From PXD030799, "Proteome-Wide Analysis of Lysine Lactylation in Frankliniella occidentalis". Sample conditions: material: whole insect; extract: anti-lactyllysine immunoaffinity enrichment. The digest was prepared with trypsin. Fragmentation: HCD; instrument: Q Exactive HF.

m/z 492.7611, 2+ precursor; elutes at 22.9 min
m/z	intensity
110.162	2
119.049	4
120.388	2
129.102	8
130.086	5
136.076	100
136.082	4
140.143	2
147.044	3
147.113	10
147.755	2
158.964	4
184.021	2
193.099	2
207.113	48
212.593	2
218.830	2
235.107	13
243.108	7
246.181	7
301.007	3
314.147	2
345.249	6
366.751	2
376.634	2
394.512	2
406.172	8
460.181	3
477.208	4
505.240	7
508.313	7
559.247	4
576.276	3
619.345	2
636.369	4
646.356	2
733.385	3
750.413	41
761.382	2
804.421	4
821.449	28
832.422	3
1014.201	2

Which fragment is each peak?
147.113  y1 +K
246.181  y2 +V
345.249  y3 +V
508.313  y4 +Y
636.369  y5 +Q
750.413  y6 +N
821.449  y7 +A
235.107  b2 +YA
477.208  b4 +NQ
129.102  y1-H2O
130.086  y1-NH3
619.345  y5-NH3
733.385  y6-NH3
804.421  y7-NH3
460.181  b4-NH3
207.113  a2
243.108  int. NQ
314.147  int. ANQ
406.172  int. NQY
505.240  int. NQYV
136.076  imm(Y)

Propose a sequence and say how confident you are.
  YANQYVVK - very strong, 99%

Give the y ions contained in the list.
y1, y2, y3, y4, y5, y6 and y7.

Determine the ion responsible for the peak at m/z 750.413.
It is y6 at m/z 750.413: the last 6 residues (NQYVVK), charge 1+.

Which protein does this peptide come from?
Allergen Cr-PI-like (LOC113204018, A0A6J1S6G5, Frankliniella occidentalis), residues 77 to 84; the same sequence is also encoded elsewhere (other genes: 5).

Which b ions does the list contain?
b2 and b4.